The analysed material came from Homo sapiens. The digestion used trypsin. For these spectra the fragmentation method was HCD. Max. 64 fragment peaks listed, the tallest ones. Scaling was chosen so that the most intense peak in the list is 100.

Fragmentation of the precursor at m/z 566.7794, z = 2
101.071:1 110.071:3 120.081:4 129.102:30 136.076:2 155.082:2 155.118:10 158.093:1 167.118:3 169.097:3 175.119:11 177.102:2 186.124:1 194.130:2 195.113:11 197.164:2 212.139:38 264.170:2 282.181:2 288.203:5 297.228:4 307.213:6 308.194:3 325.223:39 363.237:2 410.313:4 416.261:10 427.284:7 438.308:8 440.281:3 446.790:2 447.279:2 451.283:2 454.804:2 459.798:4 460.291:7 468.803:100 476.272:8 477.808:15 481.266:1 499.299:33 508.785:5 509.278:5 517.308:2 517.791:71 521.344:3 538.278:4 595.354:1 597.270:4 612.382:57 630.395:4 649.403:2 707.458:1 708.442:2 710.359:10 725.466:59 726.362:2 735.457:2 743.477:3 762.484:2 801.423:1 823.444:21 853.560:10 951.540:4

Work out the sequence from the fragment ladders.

A precursor at m/z 566.7794 with charge 2+ means a neutral mass of 1131.544 Da.

The y series goes from the C-terminus, and its starting value is water plus a proton (19.018):
y1 175.119: +156.101 = R
y2 288.203: +113.084 = L/I
y3 416.261: +128.058 = Q
y4 597.270: +181.009 = T(+79.97)
y5 710.359: +113.089 = L/I
y6 823.444: +113.085 = L/I
y7 951.540: +128.096 = K
Gap between the last y ion and the whole peptide (MH+): 181.01 = T(+79.97)

The peptide T[Phospho]KLIT[Phospho]QLR is the match, with a theoretical mass of 1131.545 Da. These steps cannot tell L from I.

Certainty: 99%
Assignments: 517.79 -> p-H3PO4 2+ | 725.47 -> y(6)-H3PO4 | 612.38 -> y(5)-H3PO4 | 325.22 -> b(3)-H3PO4 | 212.14 -> b(2)-H3PO4 | 499.30 -> y(4)-H3PO4 | 823.44 -> y(6) | 175.12 -> y(1) | 710.36 -> y(5) | 416.26 -> y(3) | 853.56 -> y(7)-H3PO4 | 476.27 -> y(7) 2+ | 438.31 -> b(4)-H3PO4 | 427.28 -> y(7)-H3PO4 2+ | 288.20 -> y(2) | 597.27 -> y(4) | 951.54 -> y(7) | 363.24 -> y(6)-H3PO4 2+ | 101.07 -> imm Q | 158.09 -> y(1)-NH3